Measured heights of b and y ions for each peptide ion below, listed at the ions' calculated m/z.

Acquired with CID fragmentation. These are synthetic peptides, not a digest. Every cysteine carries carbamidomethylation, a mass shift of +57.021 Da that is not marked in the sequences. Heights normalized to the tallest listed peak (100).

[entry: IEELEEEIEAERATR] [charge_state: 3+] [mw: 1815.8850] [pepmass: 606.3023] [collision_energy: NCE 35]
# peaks
852.408 = 100 y(14)^2
723.365 = 54 y(12)^2
666.823 = 48 y(11)^2
243.134 = 42 b(2)
372.177 = 17 b(3)
473.259 = 15 y(8)^2
537.781 = 11 y(9)^2
485.261 = 9 b(4)
416.717 = 8 y(7)^2
352.196 = 8 y(6)^2
503.305 = 2 y(4)
614.303 = 2 b(5)
872.388 = 2 b(7)
743.346 = 2 b(6)
985.472 = 1 b(8)
252.156 = 1 y(4)^2
316.677 = 1 y(5)^2
703.385 = 1 y(6)
347.204 = 1 y(3)
1114.515 = 1 b(9)
735.852 = 1 b(12)^2
276.167 = 1 y(2)
771.370 = 1 b(13)^2
175.119 = 1 y(1)
945.511 = 1 y(8)
821.894 = 1 b(14)^2
832.427 = 1 y(7)
1314.595 = 1 b(11)
1185.552 = 1 b(10)
632.347 = 1 y(5)
1074.554 = 1 y(9)
1541.733 = 1 b(13)
$$$$

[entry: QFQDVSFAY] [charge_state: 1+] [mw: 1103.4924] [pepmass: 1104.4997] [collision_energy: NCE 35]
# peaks
923.426 = 100 b(8)
852.389 = 42 b(7)
618.288 = 35 b(5)
705.320 = 15 b(6)
519.220 = 9 b(4)
829.373 = 9 y(7)
404.193 = 6 b(3)
701.314 = 4 y(6)
586.287 = 2 y(5)
487.219 = 1 y(4)
976.441 = 1 y(8)
400.187 = 1 y(3)
$$$$

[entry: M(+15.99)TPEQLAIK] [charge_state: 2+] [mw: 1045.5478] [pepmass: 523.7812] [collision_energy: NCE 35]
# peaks
798.472 = 100 y(7)
249.090 = 29 b(2)
399.740 = 8 y(7)^2
900.450 = 4 b(8)
260.197 = 3 y(2)
331.234 = 2 y(3)
572.377 = 2 y(5)
716.328 = 2 b(6)
787.365 = 2 b(7)
444.318 = 1 y(4)
701.419 = 1 y(6)
899.520 = 1 y(8)
603.244 = 1 b(5)
450.263 = 1 y(8)^2
346.143 = 1 b(3)
$$$$

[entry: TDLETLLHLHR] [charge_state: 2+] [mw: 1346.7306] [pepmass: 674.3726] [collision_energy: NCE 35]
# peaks
566.335 = 100 y(9)^2
562.321 = 78 y(4)
889.537 = 40 y(7)
425.262 = 28 y(3)
788.489 = 26 y(6)
1036.567 = 24 b(9)
923.483 = 20 b(8)
312.178 = 19 y(2)
1173.626 = 19 b(10)
1018.579 = 16 y(8)
445.272 = 11 y(7)^2
509.793 = 10 y(8)^2
786.424 = 9 b(7)
623.849 = 6 y(10)^2
560.256 = 6 b(5)
459.209 = 5 b(4)
330.166 = 5 b(3)
1131.663 = 2 y(9)
394.748 = 2 y(6)^2
217.082 = 2 b(2)
587.317 = 1 b(10)^2
338.206 = 1 y(5)^2
462.245 = 1 b(8)^2
675.405 = 1 y(5)
1246.690 = 1 y(10)
$$$$

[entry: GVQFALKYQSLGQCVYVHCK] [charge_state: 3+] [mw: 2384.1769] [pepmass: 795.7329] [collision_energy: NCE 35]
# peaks
1051.021 = 100 y(17)^2
941.969 = 80 y(15)^2
706.334 = 67 y(5)
965.433 = 57 y(7)
885.427 = 57 y(14)^2
977.487 = 56 y(16)^2
1040.028 = 53 b(18)^2
1150.513 = 49 y(9)
444.202 = 42 y(3)
307.143 = 41 y(2)
805.403 = 37 y(6)
1115.051 = 36 y(18)^2
821.379 = 35 y(13)^2
616.345 = 34 b(6)
543.271 = 32 y(4)
575.760 = 21 y(9)^2
632.302 = 21 y(10)^2
1035.562 = 21 b(9)
503.261 = 20 b(5)
1093.492 = 19 y(8)
907.504 = 19 b(8)
1235.678 = 17 b(11)
1122.594 = 16 b(10)
675.818 = 14 y(11)^2
483.220 = 14 y(7)^2
285.156 = 12 b(3)
547.250 = 11 y(8)^2
739.848 = 8 y(12)^2
971.498 = 8 b(17)^2
1263.597 = 8 y(10)
618.343 = 8 b(11)^2
1350.629 = 7 y(11)
1292.700 = 7 b(12)
432.224 = 7 b(4)
710.883 = 6 b(13)^2
840.432 = 5 b(15)^2
518.285 = 5 b(9)^2
1420.758 = 5 b(13)
1164.585 = 4 y(19)^2
454.255 = 3 b(8)^2
646.854 = 3 b(12)^2
561.801 = 3 b(10)^2
403.205 = 3 y(6)^2
272.139 = 2 y(4)^2
921.964 = 2 b(16)^2
1679.857 = 1 b(15)
1478.688 = 1 y(12)
790.898 = 1 b(14)^2
$$$$

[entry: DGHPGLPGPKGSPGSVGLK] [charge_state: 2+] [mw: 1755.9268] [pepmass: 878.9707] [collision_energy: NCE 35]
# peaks
724.417 = 100 y(16)^2
1180.668 = 66 y(13)
821.457 = 56 y(18)^2
577.273 = 34 b(6)
1447.827 = 21 y(16)
805.918 = 13 b(18)^2
792.946 = 11 y(17)^2
590.838 = 11 y(13)^2
801.446 = 10 y(9)
657.393 = 8 y(7)
310.115 = 8 b(3)
1100.548 = 7 b(12)
1083.616 = 6 y(12)
464.189 = 5 b(5)
731.347 = 5 b(8)
1026.594 = 4 y(11)
1440.723 = 4 b(16)
749.376 = 4 b(17)^2
647.380 = 4 y(14)^2
956.495 = 4 b(10)
317.218 = 3 y(3)
1293.753 = 3 y(14)
560.340 = 3 y(6)
1350.774 = 3 y(15)
1341.655 = 2 b(15)
671.331 = 2 b(15)^2
416.287 = 2 y(4)
744.425 = 2 y(8)
542.311 = 2 y(12)^2
674.326 = 2 b(7)
1497.745 = 2 b(17)
414.704 = 2 b(9)^2
1610.828 = 1 b(18)
503.319 = 1 y(5)
401.227 = 1 y(9)^2
1197.601 = 1 b(13)
599.304 = 1 b(13)^2
407.167 = 1 b(4)
1254.623 = 1 b(14)
465.274 = 1 y(10)^2
260.197 = 1 y(2)
507.262 = 1 b(11)^2
929.541 = 1 y(10)
1641.907 = 1 y(18)
$$$$

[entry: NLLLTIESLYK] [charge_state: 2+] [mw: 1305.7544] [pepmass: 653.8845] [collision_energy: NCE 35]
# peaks
966.551 = 100 y(8)
853.467 = 80 y(7)
1079.635 = 72 y(9)
341.218 = 56 b(3)
454.302 = 27 b(4)
510.292 = 25 y(4)
639.335 = 24 y(5)
752.419 = 22 y(6)
228.134 = 17 b(2)
797.477 = 12 b(7)
1160.656 = 12 b(10)
555.350 = 11 b(5)
310.176 = 9 y(2)
423.260 = 5 y(3)
997.593 = 4 b(9)
668.434 = 4 b(6)
884.509 = 3 b(8)
540.321 = 3 y(9)^2
596.863 = 2 y(10)^2
1192.719 = 1 y(10)
483.779 = 1 y(8)^2
427.237 = 1 y(7)^2
376.713 = 1 y(6)^2
$$$$

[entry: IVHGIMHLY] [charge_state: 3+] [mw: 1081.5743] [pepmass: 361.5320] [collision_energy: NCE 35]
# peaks
485.252 = 100 y(8)^2
394.715 = 31 b(7)^2
435.718 = 10 y(7)^2
182.081 = 8 y(1)
563.265 = 7 y(4)
295.165 = 6 y(2)
733.370 = 3 y(6)
350.219 = 2 b(3)
788.424 = 1 b(7)
407.240 = 1 b(4)
338.678 = 1 y(5)^2
651.365 = 1 b(6)
213.160 = 1 b(2)
432.224 = 1 y(3)
676.349 = 1 y(5)
282.136 = 1 y(4)^2
175.613 = 1 b(3)^2
260.666 = 1 b(5)^2
520.324 = 1 b(5)
204.124 = 1 b(4)^2
326.186 = 1 b(6)^2
870.429 = 1 y(7)
$$$$